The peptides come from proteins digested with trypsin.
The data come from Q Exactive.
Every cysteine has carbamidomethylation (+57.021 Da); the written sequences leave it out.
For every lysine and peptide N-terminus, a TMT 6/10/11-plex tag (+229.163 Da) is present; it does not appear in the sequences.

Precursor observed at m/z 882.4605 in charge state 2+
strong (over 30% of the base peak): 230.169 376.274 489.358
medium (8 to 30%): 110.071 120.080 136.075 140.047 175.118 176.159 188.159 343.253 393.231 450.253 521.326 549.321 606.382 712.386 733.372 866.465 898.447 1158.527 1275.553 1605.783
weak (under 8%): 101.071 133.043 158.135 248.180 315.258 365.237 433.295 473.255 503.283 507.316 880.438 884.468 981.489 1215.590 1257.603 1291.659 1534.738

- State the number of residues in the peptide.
  11 residues in total.

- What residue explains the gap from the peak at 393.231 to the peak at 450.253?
  They sit 57.022 apart, and that matches glycine (G) (residue mass 57.021).

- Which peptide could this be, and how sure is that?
  1) YGVYADMMDLK, probability 99%

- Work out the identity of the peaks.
  136.075: imm. Y | 230.169: whole tag | 365.237: a1 | 376.274: y1 | 393.231: b1 | 450.253: b2 | 489.358: y2 | 521.326: a3 | 549.321: b3 | 712.386: b4 | 866.465: y5 | 880.438: b6-H2O | 898.447: b6 | 981.489: y6 | 1215.590: y8 | 1275.553: b9